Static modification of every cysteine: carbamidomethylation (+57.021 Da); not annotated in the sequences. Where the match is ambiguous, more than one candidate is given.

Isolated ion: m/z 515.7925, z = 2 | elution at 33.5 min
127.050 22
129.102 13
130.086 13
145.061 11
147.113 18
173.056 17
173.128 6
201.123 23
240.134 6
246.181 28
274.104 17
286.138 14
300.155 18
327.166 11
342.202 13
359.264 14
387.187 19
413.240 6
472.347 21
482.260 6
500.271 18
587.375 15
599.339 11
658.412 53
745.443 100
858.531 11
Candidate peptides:
* GDLSADLLVK 0.99
Formula: C45H79N11O16 | Calculated monoisotopic mass: 1029.5706 Da | Precursor mass error: -0.2 ppm | Explained intensity: 85% | Backbone bonds with an ion: 8 of 9 | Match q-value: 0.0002 | Source protein: High molecularmass nuclear antigen, putative (BN1205_025250, B9Q5E6) | Position in protein: 427-436 | Neutral mass: 1029.570 Da
Fragment annotation:
m/z 147.113: y1
m/z 246.181: y2
m/z 359.264: y3
m/z 472.347: y4
m/z 587.375: y5
m/z 658.412: y6
m/z 745.443: y7
m/z 858.531: y8
m/z 173.056: b2
m/z 286.138: b3
m/z 129.102: y1-18
m/z 130.086: y1-17
m/z 145.061: a2
m/z 173.128: int LS-28
m/z 201.123: int LS
m/z 274.104: int SAD
m/z 300.155: int ADL
m/z 342.202: int DLL
m/z 387.187: int DLSA
m/z 413.240: int ADLL

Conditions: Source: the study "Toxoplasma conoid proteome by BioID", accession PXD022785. The sample is from Toxoplasma gondii RH. The study sought to identify conoid-associated proteins in Toxoplasma gondii tachyzoites by proximity biotinylation (BioID). Three apical bait proteins (SAS6L, RNG2, MORN3) were fused to the biotin ligase BirA*, and streptavidin-enriched proteins were compared with those from the untagged parental line by label-free spectral counting. The sample: strain: RH Δku80 TATi; material: tachyzoites; treatment: biotin; dose: 150 µM; time: 24 h; medium: ED1 medium in human foreskin fibroblasts; extract: streptavidin pulldown. Cleaved with trypsin. The data come from Q Exactive.